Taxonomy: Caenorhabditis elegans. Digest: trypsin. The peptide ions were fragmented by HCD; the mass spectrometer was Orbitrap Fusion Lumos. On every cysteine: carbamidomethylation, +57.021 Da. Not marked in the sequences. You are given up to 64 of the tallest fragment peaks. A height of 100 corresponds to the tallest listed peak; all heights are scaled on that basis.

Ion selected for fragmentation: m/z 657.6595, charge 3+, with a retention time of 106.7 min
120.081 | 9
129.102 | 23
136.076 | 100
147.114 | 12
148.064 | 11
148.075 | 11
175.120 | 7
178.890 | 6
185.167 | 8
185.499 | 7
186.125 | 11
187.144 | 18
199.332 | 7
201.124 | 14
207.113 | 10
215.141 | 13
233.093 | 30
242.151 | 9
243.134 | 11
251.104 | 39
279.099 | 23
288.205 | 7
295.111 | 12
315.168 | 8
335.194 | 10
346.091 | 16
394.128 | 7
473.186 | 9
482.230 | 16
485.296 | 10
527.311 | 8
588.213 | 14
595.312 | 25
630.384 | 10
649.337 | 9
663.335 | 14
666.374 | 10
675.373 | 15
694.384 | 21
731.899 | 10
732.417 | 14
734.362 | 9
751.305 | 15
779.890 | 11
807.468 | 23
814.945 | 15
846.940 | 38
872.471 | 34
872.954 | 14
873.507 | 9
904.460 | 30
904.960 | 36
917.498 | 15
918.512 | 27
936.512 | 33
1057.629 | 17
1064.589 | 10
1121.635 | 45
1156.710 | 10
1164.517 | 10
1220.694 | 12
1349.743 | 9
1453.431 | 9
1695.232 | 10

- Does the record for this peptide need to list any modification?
  Yes. The peptide carries the following: oxidation on M14.

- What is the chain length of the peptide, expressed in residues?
  It has 17 residues.

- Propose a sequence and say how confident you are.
  YDDDIEVGKEIVIM[+15.9949]STK
Est. probability: 0.99
Alternatives: none found

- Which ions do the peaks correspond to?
  129.102: y1-H2O+ | 136.076: immonium Y | 147.114: y1+ | 186.125: GK internal | 215.141: IE-CO internal | 243.134: IE internal | 251.104: a2+ | 279.099: b2+ | 315.168: GKE internal | 335.194: y3+ | 346.091: DDD internal | 394.128: b3+ | 473.186: DDIE internal | 482.230: y4+ | 595.312: y5+ | 630.384: y6-CH4SO+ | 666.374: y12-H2O++ | 675.373: y12++ | 694.384: y6+ | 807.468: y7+ | 814.945: y15-CH4SO++ | 846.940: y15++ | 904.460: y16++ | 904.960: y16++ iso1 | 918.512: y8-H2O+ | 936.512: y8+ | 1057.629: y10-CH4SO+ | 1121.635: y10+ | 1164.517: b10+ | 1220.694: y11+ | 1349.743: y12+